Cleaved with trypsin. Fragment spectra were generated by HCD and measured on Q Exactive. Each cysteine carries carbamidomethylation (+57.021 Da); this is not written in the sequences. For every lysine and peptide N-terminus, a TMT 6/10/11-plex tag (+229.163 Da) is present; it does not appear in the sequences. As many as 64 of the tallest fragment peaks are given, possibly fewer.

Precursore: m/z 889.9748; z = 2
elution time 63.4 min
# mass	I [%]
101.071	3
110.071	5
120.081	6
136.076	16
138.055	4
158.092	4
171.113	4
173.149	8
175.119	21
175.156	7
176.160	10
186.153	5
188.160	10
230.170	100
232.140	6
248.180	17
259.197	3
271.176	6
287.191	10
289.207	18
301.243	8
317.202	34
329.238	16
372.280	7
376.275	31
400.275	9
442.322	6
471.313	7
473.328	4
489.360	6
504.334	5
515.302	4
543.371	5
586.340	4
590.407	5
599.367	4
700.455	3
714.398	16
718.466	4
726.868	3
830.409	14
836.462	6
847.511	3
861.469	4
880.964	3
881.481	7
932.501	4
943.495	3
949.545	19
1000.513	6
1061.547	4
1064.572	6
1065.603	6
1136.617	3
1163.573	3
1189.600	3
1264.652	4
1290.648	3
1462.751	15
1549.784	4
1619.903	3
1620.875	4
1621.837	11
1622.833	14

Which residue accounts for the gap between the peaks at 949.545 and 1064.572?
Gap 115.027: aspartate (D), residue mass 115.027.

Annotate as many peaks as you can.
Y immonium = 136.076; y1-NH3 = 158.092; y1 = 175.119; whole tag = 230.170; y2-NH3 = 271.176; a1 = 289.207; b1 = 317.202; b3 = 515.302; b4 = 586.340; b6 = 830.409; y8 = 836.462; precursor-H2O++ = 880.964; b7 = 943.495; y9 = 949.545; b8 = 1000.513; y10 = 1064.572; b9 = 1163.573; y12 = 1264.652; y14 = 1462.751

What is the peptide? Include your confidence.
SPTAEDLGYASGIIR - firm

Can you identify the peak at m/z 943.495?
The ion b7 accounts for m/z 943.495: the first 7 residues (SPTAEDL), charge 1+.

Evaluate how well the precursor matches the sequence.
The calculated m/z equals 889.9779; accordingly, the error equals -3.5 ppm.

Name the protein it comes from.
Alpha-2-macroglobulin-like (LOC106097386, A0A669BTA8), residues 1193 to 1207 (shared; other genes: 4).